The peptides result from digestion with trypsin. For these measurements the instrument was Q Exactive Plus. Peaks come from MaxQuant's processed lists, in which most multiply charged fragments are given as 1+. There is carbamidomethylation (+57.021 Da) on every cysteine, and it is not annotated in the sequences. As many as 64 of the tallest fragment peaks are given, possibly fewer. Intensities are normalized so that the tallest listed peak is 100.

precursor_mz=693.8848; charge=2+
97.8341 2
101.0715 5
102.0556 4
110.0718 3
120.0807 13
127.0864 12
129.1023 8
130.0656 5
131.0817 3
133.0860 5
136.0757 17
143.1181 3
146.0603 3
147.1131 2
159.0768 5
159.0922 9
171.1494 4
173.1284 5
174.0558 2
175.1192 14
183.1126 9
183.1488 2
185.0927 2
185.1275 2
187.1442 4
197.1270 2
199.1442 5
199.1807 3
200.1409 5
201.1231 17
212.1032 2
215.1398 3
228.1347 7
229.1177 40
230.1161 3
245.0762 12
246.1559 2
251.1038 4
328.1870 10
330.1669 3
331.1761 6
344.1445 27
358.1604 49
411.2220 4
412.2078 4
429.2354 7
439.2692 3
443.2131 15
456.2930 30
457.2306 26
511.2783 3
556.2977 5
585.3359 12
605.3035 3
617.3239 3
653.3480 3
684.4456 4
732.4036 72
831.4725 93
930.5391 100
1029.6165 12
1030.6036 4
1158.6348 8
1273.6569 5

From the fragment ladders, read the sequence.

For precursor m/z 693.8848 and charge 2+: neutral mass 1385.755 Da.

y series, C-terminal end first, starting from the mass of water plus a proton (19.018):
y1 175.1192: +156.1014 = R
y2 246.1559: +71.0367 = A
y4 456.2930: +210.1371 = a gap, perhaps L/I + P
y5 585.3359: +129.0429 = E
y6 732.4036: +147.0677 = F
y7 831.4725: +99.0689 = V
y8 930.5391: +99.0666 = V
y9 1029.6165: +99.0774 = V
Delta mass, final y ion to intact peptide (MH+): 357.15 = a gap of unknown composition

b ladder as read from the N-terminus, with a proton (1.007) as the base:
b2 229.1177: +228.1104 = a gap, perhaps D + L/I, or E + V, or M + P
b3 358.1604: +129.0427 = E
b4 457.2306: +99.0702 = V
b5 556.2977: +99.0671 = V

From these steps alone: [228.1104]EVVVFE[210.1371]AR.

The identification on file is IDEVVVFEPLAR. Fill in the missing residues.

- ID: calculated 228.111, observed 228.1104
- PL: calculated 210.137, observed 210.1371
Total: 1385.755 Da calculated, 1385.755 Da from the precursor.

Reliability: 0.99
Assigned peaks:
102.0556: Imm-E
120.0807: Imm-F
171.1494: VV-CO internal
175.1192: y1
185.1275: LA internal
199.1442: VV internal
201.1231: a2
229.1177: b2
245.0762: DE internal
246.1559: y2
328.1870: EVV internal
330.1669: a3
344.1445: DEV internal
358.1604: b3
411.2220: EPLA internal
429.2354: a4
439.2692: y4-NH3
443.2131: DEVV internal
456.2930: y4
457.2306: b4
556.2977: b5
585.3359: y5
732.4036: y6
831.4725: y7
930.5391: y8
1029.6165: y9